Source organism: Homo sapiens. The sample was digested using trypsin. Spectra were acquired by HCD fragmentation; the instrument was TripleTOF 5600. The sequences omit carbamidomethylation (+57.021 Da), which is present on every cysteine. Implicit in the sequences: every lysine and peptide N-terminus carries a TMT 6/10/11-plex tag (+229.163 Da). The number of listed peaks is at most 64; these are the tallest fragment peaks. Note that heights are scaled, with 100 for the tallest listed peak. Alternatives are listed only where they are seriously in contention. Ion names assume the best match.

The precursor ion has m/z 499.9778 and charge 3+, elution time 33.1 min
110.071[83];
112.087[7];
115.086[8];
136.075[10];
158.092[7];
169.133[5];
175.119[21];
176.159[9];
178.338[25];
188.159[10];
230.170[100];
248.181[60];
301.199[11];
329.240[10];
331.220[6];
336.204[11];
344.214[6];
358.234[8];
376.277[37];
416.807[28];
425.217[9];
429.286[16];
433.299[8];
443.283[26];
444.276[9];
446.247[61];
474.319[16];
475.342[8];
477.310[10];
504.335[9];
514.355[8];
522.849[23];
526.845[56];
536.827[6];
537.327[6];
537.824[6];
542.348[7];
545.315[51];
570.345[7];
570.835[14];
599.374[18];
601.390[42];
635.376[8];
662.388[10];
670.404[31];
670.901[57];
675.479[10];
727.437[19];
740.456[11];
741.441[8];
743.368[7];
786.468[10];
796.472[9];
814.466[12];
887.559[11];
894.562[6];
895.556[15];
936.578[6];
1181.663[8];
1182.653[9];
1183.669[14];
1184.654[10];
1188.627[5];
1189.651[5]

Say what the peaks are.
imm. R-NH3 112.087
intact tag 230.170
y3 2+ 301.199
b1 331.220
y1 376.277
b2 446.247
y6 2+ 477.310
y2 504.335
y7 2+ 526.845
b3 545.315
y3 601.390
b5 741.441

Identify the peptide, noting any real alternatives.
TDVPVRPQK (confidence 99%)

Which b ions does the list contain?
b1, b2, b3 and b5.

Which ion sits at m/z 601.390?
The identity of the m/z 601.390 peak is y3: the last 3 residues (PQK), charge 1+.

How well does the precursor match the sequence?
With a calculated m/z of 499.9766, the error comes to +2.3 ppm.